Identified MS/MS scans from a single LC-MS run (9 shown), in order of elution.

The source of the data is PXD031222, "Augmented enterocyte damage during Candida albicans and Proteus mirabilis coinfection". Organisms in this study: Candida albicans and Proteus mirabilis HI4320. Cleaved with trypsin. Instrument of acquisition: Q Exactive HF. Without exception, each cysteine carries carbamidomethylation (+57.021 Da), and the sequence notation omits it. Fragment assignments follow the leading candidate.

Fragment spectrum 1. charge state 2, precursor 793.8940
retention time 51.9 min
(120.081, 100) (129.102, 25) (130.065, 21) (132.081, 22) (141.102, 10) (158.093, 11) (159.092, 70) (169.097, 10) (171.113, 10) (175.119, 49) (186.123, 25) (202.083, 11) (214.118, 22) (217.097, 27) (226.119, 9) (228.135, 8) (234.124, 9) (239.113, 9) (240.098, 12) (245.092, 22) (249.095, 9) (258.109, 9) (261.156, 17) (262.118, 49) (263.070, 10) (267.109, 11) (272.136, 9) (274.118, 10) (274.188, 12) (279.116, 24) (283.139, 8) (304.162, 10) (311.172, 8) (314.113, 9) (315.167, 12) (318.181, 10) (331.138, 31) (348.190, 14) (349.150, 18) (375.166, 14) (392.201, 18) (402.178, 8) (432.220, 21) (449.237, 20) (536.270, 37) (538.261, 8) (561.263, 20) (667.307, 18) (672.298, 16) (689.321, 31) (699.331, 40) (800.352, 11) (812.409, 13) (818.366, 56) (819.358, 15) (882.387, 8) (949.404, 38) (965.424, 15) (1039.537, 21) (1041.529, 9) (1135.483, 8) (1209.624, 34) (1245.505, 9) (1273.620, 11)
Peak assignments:
120.081	imm F
129.102	y1-H2O+
228.135	internal GGL
234.124	a2+
245.092	b2-NH3+
261.156	y2+
262.118	b2+
331.138	b3-H2O+
348.190	y3+
349.150	b3+
402.178	b4-H2O+
449.237	y4+
536.270	y5+
699.331	y6+
812.409	y7+
1039.537	y10+
Candidate peptides:
#1 FNSAQGGLIYSTSNK | 99%
Calculated monoisotopic mass: 1585.7736 Da
Probably mixed in: IGETHEGSATM[Oxidation]DWMEQEQER (3+), giving b2+ 171.113, y1+ 175.119, y2+ 304.162, y3+ 432.220, b5+ 538.261, y4+ 561.263, b6+ 667.307, y5+ 689.321, y6+ 818.366, y7+ 949.404, y8+ 1135.483, b12+ 1245.505

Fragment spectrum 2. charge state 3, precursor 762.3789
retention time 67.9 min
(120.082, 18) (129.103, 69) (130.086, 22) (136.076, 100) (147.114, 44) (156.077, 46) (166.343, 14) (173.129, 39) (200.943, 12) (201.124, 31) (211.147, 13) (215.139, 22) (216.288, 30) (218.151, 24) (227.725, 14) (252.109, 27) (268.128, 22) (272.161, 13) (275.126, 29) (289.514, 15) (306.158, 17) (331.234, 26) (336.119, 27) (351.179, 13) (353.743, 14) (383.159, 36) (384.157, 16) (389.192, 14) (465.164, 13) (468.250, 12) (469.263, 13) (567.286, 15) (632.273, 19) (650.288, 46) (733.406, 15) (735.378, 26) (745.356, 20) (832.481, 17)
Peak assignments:
129.103	y1-H2O+
130.086	y1-NH3+
136.076	imm Y
147.114	y1+
201.124	y2-NH3+
218.151	y2+
252.109	internal GGH
331.234	y3+
336.119	b3+
351.179	internal GGHV
465.164	b4+
733.406	y7+
832.481	y8+
Candidate peptides:
#1 YGDEIGGHVMSGHIVTTAEIAK | 90%
Calculated monoisotopic mass: 2284.1158 Da

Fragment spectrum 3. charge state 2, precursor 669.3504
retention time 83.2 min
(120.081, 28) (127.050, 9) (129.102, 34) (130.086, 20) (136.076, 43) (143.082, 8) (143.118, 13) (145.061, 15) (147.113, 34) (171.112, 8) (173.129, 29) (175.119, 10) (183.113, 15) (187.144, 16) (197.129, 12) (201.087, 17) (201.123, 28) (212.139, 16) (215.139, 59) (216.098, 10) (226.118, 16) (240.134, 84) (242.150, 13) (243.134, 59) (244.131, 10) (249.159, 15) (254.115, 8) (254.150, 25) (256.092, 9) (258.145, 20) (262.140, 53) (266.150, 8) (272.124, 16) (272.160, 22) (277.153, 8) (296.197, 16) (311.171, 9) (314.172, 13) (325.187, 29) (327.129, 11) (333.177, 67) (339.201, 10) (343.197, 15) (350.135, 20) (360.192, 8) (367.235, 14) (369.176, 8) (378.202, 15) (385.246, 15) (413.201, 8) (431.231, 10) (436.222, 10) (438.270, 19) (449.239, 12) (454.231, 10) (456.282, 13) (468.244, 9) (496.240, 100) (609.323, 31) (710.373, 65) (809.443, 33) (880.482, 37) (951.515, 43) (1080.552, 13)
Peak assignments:
127.050	b2-H2O+
129.102	y1-H2O+
130.086	y1-NH3+
136.076	imm Y
143.082	internal AA
143.118	internal AV-CO
145.061	b2+
147.113	y1+
171.112	internal AV
173.129	internal SL-CO
183.113	internal SL-H2O
187.144	internal TL-CO
197.129	internal TL-H2O
201.087	internal EA
201.123	internal SL
215.139	internal TL
240.134	b3-H2O+
242.150	internal AAV
243.134	internal LE
244.131	y2-H2O+
249.159	internal LY-CO
254.115	internal EAA-H2O
254.150	internal AVT-H2O
258.145	b3+
262.140	y2+
272.124	internal EAA
272.160	internal AVT
277.153	internal LY
314.172	internal LEA
333.177	y3+
343.197	internal AAVT
350.135	internal YAD
360.192	internal TLY-H2O
369.176	b4-H2O+
378.202	internal TLY
385.246	internal AVTL
449.239	internal TLYA
496.240	y4+
609.323	y5+
710.373	y6+
809.443	y7+
880.482	y8+
951.515	y9+
1080.552	y10+
Candidate peptides:
#1 GSLEAAVTLYADK | 99%
Calculated monoisotopic mass: 1336.6874 Da

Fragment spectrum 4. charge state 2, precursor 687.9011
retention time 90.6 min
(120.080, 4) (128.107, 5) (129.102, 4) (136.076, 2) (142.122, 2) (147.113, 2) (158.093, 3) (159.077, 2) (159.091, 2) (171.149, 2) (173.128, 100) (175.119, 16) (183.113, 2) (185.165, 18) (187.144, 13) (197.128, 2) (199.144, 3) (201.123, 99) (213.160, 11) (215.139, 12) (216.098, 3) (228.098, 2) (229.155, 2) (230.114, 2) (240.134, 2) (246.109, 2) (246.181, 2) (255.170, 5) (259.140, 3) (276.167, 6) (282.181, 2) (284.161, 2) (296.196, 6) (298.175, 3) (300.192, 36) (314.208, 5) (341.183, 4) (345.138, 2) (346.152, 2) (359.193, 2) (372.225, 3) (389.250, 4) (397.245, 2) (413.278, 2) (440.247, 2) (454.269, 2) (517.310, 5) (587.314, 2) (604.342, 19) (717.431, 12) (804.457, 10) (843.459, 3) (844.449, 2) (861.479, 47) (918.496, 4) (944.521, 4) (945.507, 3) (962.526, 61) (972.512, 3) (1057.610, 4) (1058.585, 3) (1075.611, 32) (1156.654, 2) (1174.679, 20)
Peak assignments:
158.093	y1-NH3+
159.077	internal TG
171.149	internal VV-CO
173.128	a2+
175.119	y1+
183.113	b2-H2O+
185.165	internal VL-CO
187.144	internal LT-CO
197.128	internal LT-H2O
199.144	internal VV
201.123	b2+
213.160	internal VL
215.139	internal LT
216.098	internal SQ
228.098	internal TGS-H2O
246.109	internal TGS
259.140	y2-NH3+
276.167	y2+
282.181	b3-H2O+
296.196	internal VLT-H2O
300.192	b3+
314.208	internal VLT
359.193	internal LTGS
372.225	y3-NH3+
389.250	y3+
413.278	b4+
517.310	y4+
587.314	y5-NH3+
604.342	y5+
717.431	y6+
804.457	y7+
844.449	y8-NH3+
861.479	y8+
944.521	y9-H2O+
945.507	y9-NH3+
962.526	y9+
1057.610	y10-H2O+
1058.585	y10-NH3+
1075.611	y10+
1174.679	y11+
Candidate peptides:
#1 TVVLTGSLSQLTR | 99%
Calculated monoisotopic mass: 1373.7878 Da

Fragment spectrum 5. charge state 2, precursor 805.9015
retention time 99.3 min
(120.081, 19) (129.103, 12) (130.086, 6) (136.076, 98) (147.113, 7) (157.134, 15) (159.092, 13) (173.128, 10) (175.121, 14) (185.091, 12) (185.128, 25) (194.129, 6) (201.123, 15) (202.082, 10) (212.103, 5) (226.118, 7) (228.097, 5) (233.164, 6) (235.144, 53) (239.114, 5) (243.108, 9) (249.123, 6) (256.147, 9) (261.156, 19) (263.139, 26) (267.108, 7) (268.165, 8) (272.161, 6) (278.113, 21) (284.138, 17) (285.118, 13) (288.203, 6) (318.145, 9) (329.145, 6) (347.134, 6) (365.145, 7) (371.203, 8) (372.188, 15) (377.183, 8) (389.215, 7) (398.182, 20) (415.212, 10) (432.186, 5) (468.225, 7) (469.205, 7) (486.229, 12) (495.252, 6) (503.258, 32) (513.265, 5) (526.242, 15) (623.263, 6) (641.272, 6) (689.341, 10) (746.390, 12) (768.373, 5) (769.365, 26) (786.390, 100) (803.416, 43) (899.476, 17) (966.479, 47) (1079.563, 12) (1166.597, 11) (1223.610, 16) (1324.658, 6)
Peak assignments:
120.081	imm F
129.103	y1-H2O+
130.086	y1-NH3+
136.076	imm Y
147.113	y1+
159.092	imm W
202.082	internal NS
235.144	a2+
243.108	internal NQ
249.123	internal TF
256.147	internal PW-CO
261.156	y2+
263.139	b2+
278.113	internal YN
284.138	internal PW
347.134	internal YNS-H2O
365.145	internal YNS
371.203	y3-H2O+
372.188	y3-NH3+
377.183	b3+
389.215	y3+
398.182	internal PWN
486.229	y4-NH3+
503.258	y4+
526.242	internal PWNQ
689.341	y5+
769.365	y6-NH3+
786.390	y6+
899.476	y7+
Candidate peptides:
#1 VYNSTFLPWNQNK | 99%
Calculated monoisotopic mass: 1609.7889 Da

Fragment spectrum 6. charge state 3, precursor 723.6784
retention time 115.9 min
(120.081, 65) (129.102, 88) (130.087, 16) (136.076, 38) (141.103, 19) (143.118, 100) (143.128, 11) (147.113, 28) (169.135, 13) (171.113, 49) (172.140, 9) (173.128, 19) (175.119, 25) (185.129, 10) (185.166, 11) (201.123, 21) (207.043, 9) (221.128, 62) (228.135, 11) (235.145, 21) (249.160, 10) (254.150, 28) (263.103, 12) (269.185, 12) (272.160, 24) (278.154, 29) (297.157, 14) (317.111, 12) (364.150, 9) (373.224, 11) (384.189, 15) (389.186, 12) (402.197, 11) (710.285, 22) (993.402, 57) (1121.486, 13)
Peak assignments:
120.081	imm F
129.102	y1-H2O+
130.087	y1-NH3+
143.118	a2+
147.113	y1+
171.113	b2+
173.128	internal IS-CO
201.123	internal IS
228.135	internal GGI
254.150	b3-H2O+
263.103	internal FD
272.160	b3+
278.154	y2+
317.111	internal DSGG
364.150	internal TFD
389.186	y3-H2O+
710.285	y6+
993.402	y9+
Candidate peptides:
#1 GLTFDSGGISIKPADGMDEMK | 90%
Calculated monoisotopic mass: 2168.0130 Da

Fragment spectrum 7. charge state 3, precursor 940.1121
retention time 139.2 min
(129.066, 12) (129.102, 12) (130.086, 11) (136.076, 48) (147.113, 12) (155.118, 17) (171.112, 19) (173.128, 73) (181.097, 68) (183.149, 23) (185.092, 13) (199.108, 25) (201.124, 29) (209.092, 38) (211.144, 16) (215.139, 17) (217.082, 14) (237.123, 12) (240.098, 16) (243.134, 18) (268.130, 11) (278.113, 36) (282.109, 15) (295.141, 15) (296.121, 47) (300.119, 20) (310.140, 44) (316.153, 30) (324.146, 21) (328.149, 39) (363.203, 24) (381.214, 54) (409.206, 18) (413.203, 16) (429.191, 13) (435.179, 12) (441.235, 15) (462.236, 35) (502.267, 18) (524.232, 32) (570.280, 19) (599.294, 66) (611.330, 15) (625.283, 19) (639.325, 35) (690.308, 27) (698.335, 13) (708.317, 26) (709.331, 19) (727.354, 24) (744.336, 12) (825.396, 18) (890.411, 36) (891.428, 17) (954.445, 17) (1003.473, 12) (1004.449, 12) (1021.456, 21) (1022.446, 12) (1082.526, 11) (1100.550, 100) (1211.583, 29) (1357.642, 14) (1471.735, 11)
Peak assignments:
129.102	y1-H2O+
130.086	y1-NH3+
136.076	imm Y
147.113	y1+
199.108	a2+
209.092	b2-H2O+
296.121	b3-H2O+
310.140	internal PTE-H2O
316.153	internal SLD
328.149	internal PTE
409.206	b4-H2O+
413.203	internal PSLD
429.191	internal YQH
441.235	internal PTEI
462.236	y3+
502.267	internal QPLY
524.232	b5-H2O+
570.280	internal PTEIE
599.294	y4+
625.283	b6-H2O+
639.325	internal PLYQH
698.335	internal PTEIEQ
709.331	y5-H2O+
727.354	y5+
744.336	b7+
890.411	y6+
1021.456	b9+
1082.526	y8-H2O+
1100.550	y8+
1211.583	y9-NH3+
1357.642	y10+
Candidate peptides:
#1 EPSLDTTYNPTEIEQPLYQHWEK | 90%
Calculated monoisotopic mass: 2817.3134 Da

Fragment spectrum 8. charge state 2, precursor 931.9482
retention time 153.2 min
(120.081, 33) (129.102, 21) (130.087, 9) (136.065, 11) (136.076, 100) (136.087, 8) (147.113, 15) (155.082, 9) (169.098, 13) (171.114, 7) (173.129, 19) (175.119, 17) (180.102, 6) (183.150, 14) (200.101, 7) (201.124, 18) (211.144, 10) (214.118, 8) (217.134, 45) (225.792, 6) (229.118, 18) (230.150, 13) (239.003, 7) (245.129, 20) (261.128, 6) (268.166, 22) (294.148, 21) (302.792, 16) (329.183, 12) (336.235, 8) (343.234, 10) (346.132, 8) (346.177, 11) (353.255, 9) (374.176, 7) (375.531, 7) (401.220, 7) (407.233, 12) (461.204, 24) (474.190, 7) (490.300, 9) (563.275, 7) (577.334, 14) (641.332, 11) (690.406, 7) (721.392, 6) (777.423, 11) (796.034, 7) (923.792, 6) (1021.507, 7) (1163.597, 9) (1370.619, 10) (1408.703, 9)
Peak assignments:
120.081	imm F
129.102	y1-H2O+
130.087	y1-NH3+
136.076	imm Y
147.113	y1+
201.124	a2+
229.118	b2+
230.150	y2-CH4SO+
294.148	y2+
329.183	internal QLS
343.234	y3-CH4SO+
346.177	internal PFT
407.233	y3+
461.204	internal PFTD
490.300	y4-CH4SO+
577.334	y5-CH4SO+
641.332	y5+
1163.597	y10-CH4SO+
Candidate peptides:
#1 LDYPFTDEQLSFLM[Oxidation]K | 90%
Calculated monoisotopic mass: 1861.8808 Da

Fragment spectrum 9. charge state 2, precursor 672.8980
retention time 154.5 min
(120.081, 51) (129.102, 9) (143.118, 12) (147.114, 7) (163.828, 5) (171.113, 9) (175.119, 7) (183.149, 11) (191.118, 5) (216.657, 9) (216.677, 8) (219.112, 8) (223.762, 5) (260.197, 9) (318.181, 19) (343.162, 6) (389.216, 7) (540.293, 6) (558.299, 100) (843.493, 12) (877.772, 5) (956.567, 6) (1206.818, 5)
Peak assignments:
120.081	imm F
129.102	y1-H2O+
143.118	a2+
147.114	y1+
171.113	b2+
191.118	internal FA-CO
219.112	internal FA
260.197	y2+
318.181	b3+
343.162	internal AGVD
389.216	b4+
843.493	y9+
Candidate peptides:
#1 GIFALGAGVDAILK | 90%
Calculated monoisotopic mass: 1343.7813 Da